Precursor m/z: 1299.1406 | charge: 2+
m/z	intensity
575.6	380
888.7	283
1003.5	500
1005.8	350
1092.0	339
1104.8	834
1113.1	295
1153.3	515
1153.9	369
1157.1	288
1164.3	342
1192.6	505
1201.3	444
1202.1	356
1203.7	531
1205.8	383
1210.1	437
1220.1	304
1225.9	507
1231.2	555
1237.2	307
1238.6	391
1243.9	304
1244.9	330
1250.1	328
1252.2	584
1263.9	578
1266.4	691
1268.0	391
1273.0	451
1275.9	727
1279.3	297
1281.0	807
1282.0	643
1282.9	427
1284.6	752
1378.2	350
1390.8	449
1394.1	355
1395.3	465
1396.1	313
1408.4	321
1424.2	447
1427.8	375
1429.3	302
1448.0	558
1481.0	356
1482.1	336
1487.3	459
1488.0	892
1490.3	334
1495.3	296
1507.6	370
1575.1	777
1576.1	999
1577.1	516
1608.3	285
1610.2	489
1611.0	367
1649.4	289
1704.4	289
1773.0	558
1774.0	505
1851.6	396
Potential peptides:
1. SLIQVNGLYENYVSELEASPSER, probability 90%
Calculated mass: 2596.2657 Da
Precursor error: +0.4 ppm
Matched intensity: 15%
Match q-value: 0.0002
Neutral mass: 2596.267 Da
Peak identities:
* 1104.8 = y10
* 1773.0 = y15
* 1203.7 = y11
* 1774.0 = y15+i
* 1610.2 = y14
* 575.6 = y5
* 1481.0 = y13
* 1482.1 = y13+i
* 888.7 = y8

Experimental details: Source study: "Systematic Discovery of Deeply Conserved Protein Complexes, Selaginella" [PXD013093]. The biological source of the sample is Selaginella moellendorffii. Sample conditions: run type: fraction series; material: green tissue; extract: native protein extract, size exclusion chromatography; fraction: SEC fraction 12. Enzymatic digestion was performed using trypsin. Measurements were performed with Orbitrap Fusion Lumos as the instrument. Fragment masses are of low resolution, good to about 0.5 m/z.